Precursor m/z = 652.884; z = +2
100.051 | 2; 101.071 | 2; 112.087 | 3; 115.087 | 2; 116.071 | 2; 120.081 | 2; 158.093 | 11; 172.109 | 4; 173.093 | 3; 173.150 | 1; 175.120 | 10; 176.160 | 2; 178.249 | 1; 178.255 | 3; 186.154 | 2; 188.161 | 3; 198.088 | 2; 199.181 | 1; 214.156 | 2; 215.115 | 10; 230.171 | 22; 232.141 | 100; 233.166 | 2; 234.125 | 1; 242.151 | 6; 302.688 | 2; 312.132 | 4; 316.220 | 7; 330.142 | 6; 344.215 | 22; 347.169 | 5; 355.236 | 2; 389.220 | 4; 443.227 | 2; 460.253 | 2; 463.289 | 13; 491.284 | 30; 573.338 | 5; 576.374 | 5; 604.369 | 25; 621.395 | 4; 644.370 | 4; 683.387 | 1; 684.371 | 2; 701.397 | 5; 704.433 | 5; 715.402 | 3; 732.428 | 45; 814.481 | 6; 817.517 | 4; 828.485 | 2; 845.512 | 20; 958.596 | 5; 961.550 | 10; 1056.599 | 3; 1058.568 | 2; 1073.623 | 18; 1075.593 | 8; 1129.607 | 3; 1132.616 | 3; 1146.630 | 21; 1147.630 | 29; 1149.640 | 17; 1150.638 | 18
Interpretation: [TMT6plex]-NFLQLIDGR
Estimated confidence: confident
Modifications: a TMT 6/10/11-plex tag on the N-terminus | Chemical formula: C56[13C]4H98N15[15N]O16 | Calculated mass: 1303.7451 Da | Intensity explained: 75% | Bonds covered: 8 of 8 | From protein: uroporphyrinogen-III C-methyltransferase (Dhaf_3353, B8G2M1) | Residues: 447-455 | Precursor neutral mass: 1303.753 Da
Ions assigned:
100.051 | 2 = ?; 101.071 | 2 = imm. Q; 112.087 | 3 = imm. R-NH3; 115.087 | 2 = ?; 116.071 | 2 = ?; 120.081 | 2 = imm. F; 158.093 | 11 = y1-NH3; 172.109 | 4 = ?; 173.093 | 3 = ?; 173.150 | 1 = ?; 175.120 | 10 = y1; 176.160 | 2 = ?; 178.249 | 1 = ?; 178.255 | 3 = ?; 186.154 | 2 = ?; 188.161 | 3 = ?; 198.088 | 2 = ?; 199.181 | 1 = ?; 214.156 | 2 = internal LQ-CO; 215.115 | 10 = y2-NH3; 230.171 | 22 = intact tag; 232.141 | 100 = y2; 233.166 | 2 = ?; 234.125 | 1 = ?; 242.151 | 6 = internal LQ; 302.688 | 2 = ?; 312.132 | 4 = ?; 316.220 | 7 = a1; 330.142 | 6 = y3-NH3; 344.215 | 22 = b1; 347.169 | 5 = y3; 355.236 | 2 = internal LQL; 389.220 | 4 = internal FLQ; 443.227 | 2 = y4-NH3; 460.253 | 2 = y4; 463.289 | 13 = a2; 491.284 | 30 = b2; 573.338 | 5 = y5; 576.374 | 5 = a3; 604.369 | 25 = b3; 621.395 | 4 = ?; 644.370 | 4 = p-NH3++; 683.387 | 1 = y6-H2O; 684.371 | 2 = y6-NH3; 701.397 | 5 = y6; 704.433 | 5 = a4; 715.402 | 3 = b4-NH3; 732.428 | 45 = b4; 814.481 | 6 = y7; 817.517 | 4 = a5; 828.485 | 2 = b5-NH3; 845.512 | 20 = b5; 958.596 | 5 = b6; 961.550 | 10 = y8; 1056.599 | 3 = b7-NH3; 1058.568 | 2 = ?; 1073.623 | 18 = b7; 1075.593 | 8 = ?; 1129.607 | 3 = ?; 1132.616 | 3 = ?; 1146.630 | 21 = ?; 1147.630 | 29 = ?; 1149.640 | 17 = ?; 1150.638 | 18 = ?

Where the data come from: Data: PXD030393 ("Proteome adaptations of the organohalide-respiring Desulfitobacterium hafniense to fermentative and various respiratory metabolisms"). Sampled organism(s): Desulfitobacterium hafniense DCB-2. Sample details: strain: DCB-2; material: cells; extract: OFF-Gel peptide fraction; fraction: 05. Peptides were produced with trypsin as the protease. The spectra come from Orbitrap Fusion Lumos, and fragmentation was by HCD.